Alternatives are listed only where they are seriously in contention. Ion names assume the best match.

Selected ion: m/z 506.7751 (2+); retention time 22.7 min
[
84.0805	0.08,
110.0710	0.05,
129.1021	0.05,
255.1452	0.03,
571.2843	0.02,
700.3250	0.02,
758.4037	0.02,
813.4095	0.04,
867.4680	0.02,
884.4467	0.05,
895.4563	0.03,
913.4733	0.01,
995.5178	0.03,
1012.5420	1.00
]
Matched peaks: 255.1452: y2 +HV | 571.2843: y5 +TNT | 700.3250: y6 +E | 813.4095: y7 +L | 884.4467: y8 +A | 758.4037: b7 | 895.4563: b8 +H | 867.4680: a8 | 1012.5420: precursor | 84.0805: imm K-17 | 110.0710: imm H
Candidate peptides:
#1 KALETNTHV: confident
Molecular formula: C43H73N13O15
Bond coverage: 6 of 8
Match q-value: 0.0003
Order not shown by the fragments: T5-T7

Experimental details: Species: Homo sapiens. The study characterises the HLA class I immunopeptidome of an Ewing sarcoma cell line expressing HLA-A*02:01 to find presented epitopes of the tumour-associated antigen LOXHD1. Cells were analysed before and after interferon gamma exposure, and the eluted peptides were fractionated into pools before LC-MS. Proteolytic digestion was not part of the sample preparation. The peptides were measured on Orbitrap Fusion.